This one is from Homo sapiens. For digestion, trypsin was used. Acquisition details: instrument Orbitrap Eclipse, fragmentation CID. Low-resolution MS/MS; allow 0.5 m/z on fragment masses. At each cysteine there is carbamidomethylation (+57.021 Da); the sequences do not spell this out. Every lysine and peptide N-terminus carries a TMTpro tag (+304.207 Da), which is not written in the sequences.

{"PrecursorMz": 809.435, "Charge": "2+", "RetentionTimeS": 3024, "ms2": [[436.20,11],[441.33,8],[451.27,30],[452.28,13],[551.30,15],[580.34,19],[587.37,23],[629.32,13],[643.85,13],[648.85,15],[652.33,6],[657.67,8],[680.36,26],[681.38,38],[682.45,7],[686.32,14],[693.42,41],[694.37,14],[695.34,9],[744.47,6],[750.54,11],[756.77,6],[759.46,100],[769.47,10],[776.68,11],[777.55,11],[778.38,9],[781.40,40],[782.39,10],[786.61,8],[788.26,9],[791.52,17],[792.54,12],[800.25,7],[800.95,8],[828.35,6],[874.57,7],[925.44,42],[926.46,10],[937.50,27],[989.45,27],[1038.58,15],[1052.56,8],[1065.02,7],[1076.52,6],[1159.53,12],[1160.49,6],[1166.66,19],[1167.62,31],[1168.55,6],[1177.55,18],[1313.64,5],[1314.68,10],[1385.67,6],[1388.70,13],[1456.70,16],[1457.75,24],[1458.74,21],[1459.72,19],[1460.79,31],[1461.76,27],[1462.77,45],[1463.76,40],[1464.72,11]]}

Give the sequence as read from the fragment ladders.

A neutral mass of 1616.855 Da follows from the precursor at m/z 809.435 with charge 2+.

The y ions, taken from the C-terminus, build up from water plus a proton (19.018):
y1 451.27: +432.25 = K(+304.21)
y2 580.34: +129.07 = E
y3 693.42: +113.08 = L/I
y5 937.50: +244.08 = tentatively D + E, or F + P, or L/I + M, or M(+15.99) + P, order unknown
y6 1052.56: +115.06 = D
y7 1166.66: +114.10 = N
Subtract the last y ion from the whole peptide (MH+): 451.20 = F with the terminal +304.21

Start at 1.007 (a proton) and follow the b series from the N-terminus:
b1 452.28: +451.27 = F with the terminal +304.21
b3 681.38: +229.10 = tentatively D + N, or Q + T, order unknown
b5 925.44: +244.06 = tentatively D + E, or F + P, or L/I + M, or M(+15.99) + P, order unknown
b6 1038.58: +113.14 = L/I
b7 1167.62: +129.04 = E
(MH+ - H2O) less the final b ion: 432.23 = K(+304.21)

From these steps alone: FND{244.06}LEK. Mass does not tell L from I, so L stands for either.

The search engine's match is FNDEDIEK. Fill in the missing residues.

ED weighs 244.070, for the gap of 244.06.
Total: 1616.854 Da calculated, 1616.855 Da from the precursor.

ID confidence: near certain
Annotated peaks: 451.27 y1; 452.28 b1; 580.34 y2; 681.38 b3; 682.45 b3 M+1; 693.42 y3; 694.37 y3 M+1; 925.44 b5; 926.46 b5 M+1; 937.50 y5; 1038.58 b6; 1052.56 y6; 1166.66 y7; 1167.62 b7; 1168.55 b7 M+1